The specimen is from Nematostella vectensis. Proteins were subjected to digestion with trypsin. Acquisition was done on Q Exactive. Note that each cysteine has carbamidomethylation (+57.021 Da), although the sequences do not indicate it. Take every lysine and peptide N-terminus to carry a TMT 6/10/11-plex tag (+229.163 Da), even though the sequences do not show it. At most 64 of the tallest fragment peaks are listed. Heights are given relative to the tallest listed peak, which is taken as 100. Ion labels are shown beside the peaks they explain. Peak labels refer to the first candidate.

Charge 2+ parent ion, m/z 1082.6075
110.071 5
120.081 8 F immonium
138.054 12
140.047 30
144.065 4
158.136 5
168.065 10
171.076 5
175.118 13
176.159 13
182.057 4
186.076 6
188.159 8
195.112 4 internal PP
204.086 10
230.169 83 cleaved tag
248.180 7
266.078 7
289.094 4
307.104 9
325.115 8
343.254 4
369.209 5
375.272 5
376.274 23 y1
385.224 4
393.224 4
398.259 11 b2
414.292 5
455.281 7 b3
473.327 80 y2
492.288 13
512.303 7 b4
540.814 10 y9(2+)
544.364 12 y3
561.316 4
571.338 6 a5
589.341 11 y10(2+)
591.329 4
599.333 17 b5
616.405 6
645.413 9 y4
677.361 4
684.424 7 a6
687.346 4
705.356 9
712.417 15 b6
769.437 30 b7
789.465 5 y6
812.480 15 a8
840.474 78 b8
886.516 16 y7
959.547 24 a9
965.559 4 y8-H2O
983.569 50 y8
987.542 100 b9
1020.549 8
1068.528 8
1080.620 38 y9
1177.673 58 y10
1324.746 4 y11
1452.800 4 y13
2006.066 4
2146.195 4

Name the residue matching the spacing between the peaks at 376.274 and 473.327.
The gap comes to 97.053. The residue that fits is proline (P), residue mass 97.053.

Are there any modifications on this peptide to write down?
No.

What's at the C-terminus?
K (lysine).

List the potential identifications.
{"PAGGSIGAFPPPPGSTAPK": "secure, 99%"}

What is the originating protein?
NECAP PHear domain-containing protein (NEMVEDRAFT_v1g171064, A7SIZ0), residues 174 to 192.

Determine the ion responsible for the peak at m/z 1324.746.
At m/z 1324.746 the ion is y11, which denotes the last 11 residues (FPPPPGSTAPK), charge 1+.